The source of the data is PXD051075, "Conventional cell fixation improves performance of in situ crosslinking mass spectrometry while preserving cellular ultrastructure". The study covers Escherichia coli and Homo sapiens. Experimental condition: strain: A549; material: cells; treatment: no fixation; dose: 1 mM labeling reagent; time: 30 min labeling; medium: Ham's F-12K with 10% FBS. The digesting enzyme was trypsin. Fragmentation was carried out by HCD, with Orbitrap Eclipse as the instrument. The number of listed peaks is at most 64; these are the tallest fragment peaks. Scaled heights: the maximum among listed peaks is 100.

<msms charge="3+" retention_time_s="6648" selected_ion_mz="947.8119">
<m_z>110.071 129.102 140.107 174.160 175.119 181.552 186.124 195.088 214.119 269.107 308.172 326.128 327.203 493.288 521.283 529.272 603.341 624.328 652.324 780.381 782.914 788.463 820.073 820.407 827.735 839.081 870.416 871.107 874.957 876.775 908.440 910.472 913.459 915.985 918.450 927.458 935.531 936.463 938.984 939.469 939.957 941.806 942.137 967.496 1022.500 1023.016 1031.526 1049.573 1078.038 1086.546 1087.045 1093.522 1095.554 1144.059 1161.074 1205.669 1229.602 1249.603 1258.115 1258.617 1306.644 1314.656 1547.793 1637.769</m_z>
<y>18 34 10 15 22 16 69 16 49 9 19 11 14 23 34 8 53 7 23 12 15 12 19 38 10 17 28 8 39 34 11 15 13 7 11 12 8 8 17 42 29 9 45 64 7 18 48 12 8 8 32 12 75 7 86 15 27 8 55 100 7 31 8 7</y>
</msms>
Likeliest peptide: NVLGHMQQGGAPSPFDRNFGTK(prop)ISAR
P(correct): 0.90
Monoisotopic mass: 2840.4140 Da | Precursor mass error: -0.1 ppm | Matched intensity: 78% | Cleavages seen: 16 of 25 | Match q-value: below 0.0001 | Source protein: ATP-dependent 6-phosphofructokinase, platelet type (PFKP, Q01813) | Location: 667-692 | Organism: Homo sapiens | Neutral mass: 2840.414 Da | Order taken from the database: N1-V2, P12-S13, P14-D16, G20-A25
Peak labels:
1258.62: y_23²⁺ isotope
1161.07: y_21²⁺
1095.55: y_20²⁺
186.12: a_2
967.50: y_18²⁺
1258.12: y_23²⁺
603.34: y_10²⁺
214.12: b_2
1031.53: y_19²⁺
942.14: precursor-NH3³⁺
874.96: y_15²⁺
876.78: y_24³⁺
521.28: b_5
1087.05: y_20-NH3²⁺
1314.66: y_24²⁺
1229.60: y_22²⁺
652.32: b_6
493.29: a_5
175.12: y_1
308.17: LGH internal
110.07: Imm-H
1023.02: y_19-NH3²⁺
839.08: y_23³⁺
938.98: y_17²⁺
195.09: GH internal
910.47: y_16²⁺
1205.67: y_10
782.91: y_13²⁺
327.20: b_3
788.46: y_7
780.38: b_7
1093.52: b_11
1049.57: y_9
326.13: GHM internal
908.44: b_8
269.11: HM internal
941.81: precursor-H2O³⁺
935.53: y_8
1086.55: y_20-H2O²⁺
1547.79: y_13-NH3
1249.60: y_23-NH3²⁺
624.33: a_6